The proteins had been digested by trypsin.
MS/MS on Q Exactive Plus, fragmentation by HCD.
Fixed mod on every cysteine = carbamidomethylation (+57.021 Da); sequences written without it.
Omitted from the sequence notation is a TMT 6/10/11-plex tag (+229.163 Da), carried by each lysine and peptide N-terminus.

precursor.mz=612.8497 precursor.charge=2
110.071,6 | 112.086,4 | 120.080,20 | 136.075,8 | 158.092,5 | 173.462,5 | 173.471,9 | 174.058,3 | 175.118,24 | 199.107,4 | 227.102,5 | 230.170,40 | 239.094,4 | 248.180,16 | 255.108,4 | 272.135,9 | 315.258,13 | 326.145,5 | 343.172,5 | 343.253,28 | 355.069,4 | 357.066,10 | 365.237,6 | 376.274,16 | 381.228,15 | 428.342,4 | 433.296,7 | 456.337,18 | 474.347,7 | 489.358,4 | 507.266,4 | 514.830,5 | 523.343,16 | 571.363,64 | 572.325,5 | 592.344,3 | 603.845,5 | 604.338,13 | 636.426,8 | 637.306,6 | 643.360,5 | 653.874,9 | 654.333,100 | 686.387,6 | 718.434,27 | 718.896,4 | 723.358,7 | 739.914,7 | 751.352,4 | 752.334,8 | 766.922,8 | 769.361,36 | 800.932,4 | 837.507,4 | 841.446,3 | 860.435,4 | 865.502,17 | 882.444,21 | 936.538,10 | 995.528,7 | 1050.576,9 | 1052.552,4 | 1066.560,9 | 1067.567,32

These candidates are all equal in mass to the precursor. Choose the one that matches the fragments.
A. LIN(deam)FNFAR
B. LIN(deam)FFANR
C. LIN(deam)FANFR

Answer: B
Matching the b and y ions to the spectrum gives 10 for A, 12 for B and 10 for C.

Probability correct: 99%
Fragment ions: 112.086 -> imm. R-NH3, 120.080 -> imm. F, 158.092 -> y1-NH3, 175.118 -> y1, 230.170 -> cleaved tag, 272.135 -> y2-NH3, 315.258 -> a1, 343.172 -> y3-NH3, 343.253 -> b1, 428.342 -> a2, 456.337 -> b2, 507.266 -> y4, 571.363 -> b3, 603.845 -> prec-H2O^2, 604.338 -> prec-NH3^2, 637.306 -> y5-NH3, 654.333 -> y5, 718.434 -> b4, 752.334 -> y6-NH3, 769.361 -> y6, 837.507 -> a5, 865.502 -> b5, 882.444 -> y7, 936.538 -> b6, 1050.576 -> b7